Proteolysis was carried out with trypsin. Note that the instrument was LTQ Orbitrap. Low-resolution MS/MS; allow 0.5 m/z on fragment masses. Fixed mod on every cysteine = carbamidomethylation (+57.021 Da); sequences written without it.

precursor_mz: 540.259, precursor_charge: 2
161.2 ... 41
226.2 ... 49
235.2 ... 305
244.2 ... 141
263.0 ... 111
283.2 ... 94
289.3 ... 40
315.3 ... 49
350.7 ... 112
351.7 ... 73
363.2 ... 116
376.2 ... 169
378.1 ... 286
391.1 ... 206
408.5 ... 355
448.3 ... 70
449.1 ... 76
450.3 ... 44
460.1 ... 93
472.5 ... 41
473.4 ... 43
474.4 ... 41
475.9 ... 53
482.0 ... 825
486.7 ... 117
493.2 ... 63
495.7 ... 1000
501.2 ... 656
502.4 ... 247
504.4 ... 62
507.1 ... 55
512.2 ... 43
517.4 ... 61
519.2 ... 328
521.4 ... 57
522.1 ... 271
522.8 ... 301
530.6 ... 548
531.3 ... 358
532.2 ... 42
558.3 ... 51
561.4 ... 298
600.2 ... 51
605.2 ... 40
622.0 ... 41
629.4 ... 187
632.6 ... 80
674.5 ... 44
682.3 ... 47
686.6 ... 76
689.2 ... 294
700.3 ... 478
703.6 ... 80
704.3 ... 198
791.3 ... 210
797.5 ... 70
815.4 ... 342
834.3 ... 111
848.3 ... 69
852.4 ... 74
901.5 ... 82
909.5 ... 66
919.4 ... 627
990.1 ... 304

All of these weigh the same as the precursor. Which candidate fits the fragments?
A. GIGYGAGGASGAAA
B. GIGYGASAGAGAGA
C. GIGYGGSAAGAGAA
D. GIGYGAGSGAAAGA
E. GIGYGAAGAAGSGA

Candidate A. Number of matched b and y ions: 17 for A, 10 for B, 11 for C, 12 for D and 9 for E.

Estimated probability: 99%
Interpreted peaks: 161.2 y2 | 289.3 y4 | 363.2 a4 | 376.2 y5 | 391.1 b4 | 448.3 b5 | 501.2 b6-H2O | 502.4 b6-H2O isotope | 504.4 y7 | 519.2 b6 | 558.3 b7-H2O | 561.4 y8 | 689.2 y10 | 704.3 b9 | 791.3 b10 | 834.3 y11-H2O | 848.3 b11 | 852.4 y11 | 901.5 b12-H2O | 909.5 y12 | 919.4 b12